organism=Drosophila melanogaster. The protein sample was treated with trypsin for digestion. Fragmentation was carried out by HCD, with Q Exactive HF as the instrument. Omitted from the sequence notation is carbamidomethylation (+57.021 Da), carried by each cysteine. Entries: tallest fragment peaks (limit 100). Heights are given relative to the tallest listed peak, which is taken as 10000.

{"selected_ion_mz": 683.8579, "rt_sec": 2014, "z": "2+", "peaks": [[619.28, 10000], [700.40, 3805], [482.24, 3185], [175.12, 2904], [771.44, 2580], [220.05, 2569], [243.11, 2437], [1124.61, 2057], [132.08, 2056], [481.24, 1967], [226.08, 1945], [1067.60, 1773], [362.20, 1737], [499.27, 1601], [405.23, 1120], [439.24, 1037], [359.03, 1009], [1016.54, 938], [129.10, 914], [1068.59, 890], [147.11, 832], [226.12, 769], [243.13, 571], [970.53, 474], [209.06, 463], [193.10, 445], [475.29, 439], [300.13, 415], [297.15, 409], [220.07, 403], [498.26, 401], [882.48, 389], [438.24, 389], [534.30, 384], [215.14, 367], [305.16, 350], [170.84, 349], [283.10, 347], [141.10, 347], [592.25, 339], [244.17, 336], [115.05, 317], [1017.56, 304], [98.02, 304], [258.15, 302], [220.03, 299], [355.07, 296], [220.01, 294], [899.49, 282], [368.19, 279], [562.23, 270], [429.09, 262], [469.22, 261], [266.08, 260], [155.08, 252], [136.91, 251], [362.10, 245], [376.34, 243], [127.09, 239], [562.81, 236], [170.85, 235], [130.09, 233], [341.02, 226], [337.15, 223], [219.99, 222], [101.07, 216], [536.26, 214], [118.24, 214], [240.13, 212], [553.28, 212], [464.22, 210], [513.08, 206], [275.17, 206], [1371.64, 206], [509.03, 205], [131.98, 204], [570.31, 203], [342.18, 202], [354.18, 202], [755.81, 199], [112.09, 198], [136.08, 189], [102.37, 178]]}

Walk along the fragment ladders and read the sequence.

The 2+ precursor ion, m/z 683.8579, has neutral mass 1365.701 Da.

y series from the C-terminal end, starting value H2O + H+ (19.018):
y1 147.11: +128.09 = K
y2 275.17: +128.06 = Q
y3 362.20: +87.03 = S
y4 475.29: +113.09 = L/I
y6 700.40: +225.11 = tentatively P + Q, order unknown
y7 771.44: +71.04 = A
y8 899.49: +128.05 = Q
y9 970.53: +71.04 = A
y10 1067.60: +97.07 = P
y11 1124.61: +57.01 = G
Going from the last y ion to the whole peptide (MH+): 242.10 = tentatively N + Q, order unknown

b ions, from the N-terminus, starting at a proton (1.007):
b2 243.11: +242.10 = tentatively N + Q, order unknown
b3 300.13: +57.02 = G

Combined: (242.10 Da)GPAQA(225.11 Da)LSQK. These steps give only the mass of each gap. I and L are not distinguished.

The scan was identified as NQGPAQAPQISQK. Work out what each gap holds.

The gap of 242.10 is NQ, calculated 242.102.
The gap of 225.11 is PQ, calculated 225.111.
Peptide mass: 1365.700 Da (calculated).

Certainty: 0.99
Fragment matches: 700.40 is y6+, 771.44 is y7+, 243.11 is b2+, 1124.61 is y11+, 226.08 is b2-NH3+, 1067.60 is y10+, 362.20 is y3+, 129.10 is y1-H2O+, 147.11 is y1+, 226.12 is int(GPA), 970.53 is y9+, 475.29 is y4+, 300.13 is b3+, 297.15 is int(PAQ), 882.48 is y8-NH3+, 534.30 is y10++, 283.10 is b3-NH3+, 258.15 is y2-NH3+, 899.49 is y8+, 368.19 is int(PAQA), 562.81 is y11++, 130.09 is y1-NH3+, 101.07 is Q immonium, 275.17 is y2+, 354.18 is int(QGPA)